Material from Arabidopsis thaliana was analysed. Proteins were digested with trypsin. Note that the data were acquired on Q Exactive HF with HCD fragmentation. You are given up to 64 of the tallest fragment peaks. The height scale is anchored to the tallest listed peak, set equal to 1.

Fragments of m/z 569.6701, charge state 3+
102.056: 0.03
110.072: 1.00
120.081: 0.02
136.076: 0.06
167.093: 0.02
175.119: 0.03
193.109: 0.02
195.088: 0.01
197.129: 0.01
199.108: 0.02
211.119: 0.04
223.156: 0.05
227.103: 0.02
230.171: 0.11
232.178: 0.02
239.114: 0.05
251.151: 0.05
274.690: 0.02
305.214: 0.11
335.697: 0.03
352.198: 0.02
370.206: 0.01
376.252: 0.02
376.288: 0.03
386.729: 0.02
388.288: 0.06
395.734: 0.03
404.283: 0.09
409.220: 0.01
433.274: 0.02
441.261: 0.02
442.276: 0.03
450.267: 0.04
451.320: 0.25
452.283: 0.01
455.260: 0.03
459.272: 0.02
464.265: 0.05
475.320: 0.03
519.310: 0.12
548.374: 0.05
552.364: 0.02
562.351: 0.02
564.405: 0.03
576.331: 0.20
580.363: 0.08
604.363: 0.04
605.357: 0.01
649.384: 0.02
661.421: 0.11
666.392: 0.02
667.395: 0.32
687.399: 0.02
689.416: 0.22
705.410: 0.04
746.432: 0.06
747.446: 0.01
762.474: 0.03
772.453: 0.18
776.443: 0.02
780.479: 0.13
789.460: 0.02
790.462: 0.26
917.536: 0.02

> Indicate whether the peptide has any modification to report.
Reportable modification: yes; a TMTpro tag on the N-terminus and a TMTpro tag on K10.

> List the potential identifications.
(tmtpro)-VDGITHLSEK(tmtpro)
Confidence in the match: firm, 99%

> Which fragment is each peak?
y1 451.320, y2 580.363, y3 667.395, y4 780.479, y5 917.536, y5^2 459.272, b1 404.283, b2 519.310, b3 576.331, b4 689.416, b5 790.462, b6^2 464.265, y2-H2O 562.351, y3-H2O 649.384, y4-H2O 762.474, y5-H2O^2 450.267, b5-H2O 772.453, b6-H2O^2 455.260, a1 376.288, a4 661.421, internal TH-CO 211.119, internal HL-CO 223.156, internal TH 239.114, internal HL 251.151, internal ITH 352.198, internal GITH 409.220, imm(E) 102.056, imm(H) 110.072, whole tag 305.214

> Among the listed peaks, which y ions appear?
y1, y2, y3, y4 and y5.

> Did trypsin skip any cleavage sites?
None were missed.

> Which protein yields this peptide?
Probable phosphoribosylformylglycinamidine synthase, chloroplastic/mitochondrial (At1g74260, Q9M8D3), residues 1071 to 1080; the same sequence is also encoded elsewhere (other genes: 4).

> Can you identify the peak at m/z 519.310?
m/z 519.310 is b2: the first 2 residues (VD), charge 1+.